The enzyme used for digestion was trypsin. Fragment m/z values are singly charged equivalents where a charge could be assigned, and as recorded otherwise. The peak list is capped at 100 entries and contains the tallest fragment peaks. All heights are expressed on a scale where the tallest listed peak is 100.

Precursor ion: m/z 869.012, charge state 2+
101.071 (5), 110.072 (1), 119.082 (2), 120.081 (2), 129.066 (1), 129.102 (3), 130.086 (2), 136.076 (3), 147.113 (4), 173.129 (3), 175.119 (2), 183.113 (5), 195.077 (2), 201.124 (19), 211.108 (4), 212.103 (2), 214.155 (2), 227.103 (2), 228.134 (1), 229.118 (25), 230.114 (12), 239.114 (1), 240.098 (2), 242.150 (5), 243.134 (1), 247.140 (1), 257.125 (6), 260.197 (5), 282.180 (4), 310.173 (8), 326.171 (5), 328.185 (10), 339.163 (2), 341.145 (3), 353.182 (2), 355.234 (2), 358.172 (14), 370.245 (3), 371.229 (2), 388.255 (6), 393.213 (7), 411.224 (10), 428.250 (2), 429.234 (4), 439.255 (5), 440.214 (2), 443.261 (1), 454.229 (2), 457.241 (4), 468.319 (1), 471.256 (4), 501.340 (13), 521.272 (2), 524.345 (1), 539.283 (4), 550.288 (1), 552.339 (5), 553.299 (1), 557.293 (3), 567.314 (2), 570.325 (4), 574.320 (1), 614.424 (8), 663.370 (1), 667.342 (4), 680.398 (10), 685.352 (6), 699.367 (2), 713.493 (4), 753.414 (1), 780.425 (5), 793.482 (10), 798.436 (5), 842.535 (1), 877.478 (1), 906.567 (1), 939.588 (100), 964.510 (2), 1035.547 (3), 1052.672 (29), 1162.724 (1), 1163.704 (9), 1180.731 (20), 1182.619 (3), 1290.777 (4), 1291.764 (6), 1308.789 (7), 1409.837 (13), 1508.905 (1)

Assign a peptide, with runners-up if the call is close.
EVVTQQLPEVILQIK (secure, 99%)

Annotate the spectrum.
147.113 is y1+ +K | 260.197 is y2+ +I | 388.255 is y3+ +Q | 501.340 is y4+ +L | 614.424 is y5+ +I | 713.493 is y6+ +V | 842.535 is y7+ +E | 939.588 is y8+ +P | 1052.672 is y9+ +L | 1180.731 is y10+ +Q | 1308.789 is y11+ +Q | 1409.837 is y12+ +T | 1508.905 is y13+ +V | 229.118 is b2+ +EV | 328.185 is b3+ +V | 429.234 is b4+ +T | 557.293 is b5+ +Q | 685.352 is b6+ +Q | 798.436 is b7+ +L | 129.102 is y1-H2O+ | 130.086 is y1-NH3+ | 370.245 is y3-H2O+ | 371.229 is y3-NH3+ | 1162.724 is y10-H2O+ | 1163.704 is y10-NH3+ | 1290.777 is y11-H2O+ | 1291.764 is y11-NH3+ | 211.108 is b2-H2O+ | 310.173 is b3-H2O+ | 411.224 is b4-H2O+ | 539.283 is b5-H2O+ | 667.342 is b6-H2O+ | 780.425 is b7-H2O+ | 877.478 is b8-H2O+ | 201.124 is a2+ | 212.103 is TQ-H2O internal | 214.155 is QL-CO internal | 227.103 is PE internal | 230.114 is TQ internal | 242.150 is QL internal | 257.125 is QQ internal | 326.171 is PEV internal | 355.234 is ILQ internal | 358.172 is TQQ internal | 428.250 is VVTQ internal | 439.255 is LPEV internal | 457.241 is VTQQ internal | 468.319 is ILQI internal | 471.256 is TQQL internal | 552.339 is PEVIL internal | 680.398 is PEVILQ internal | 101.071 is Imm-Q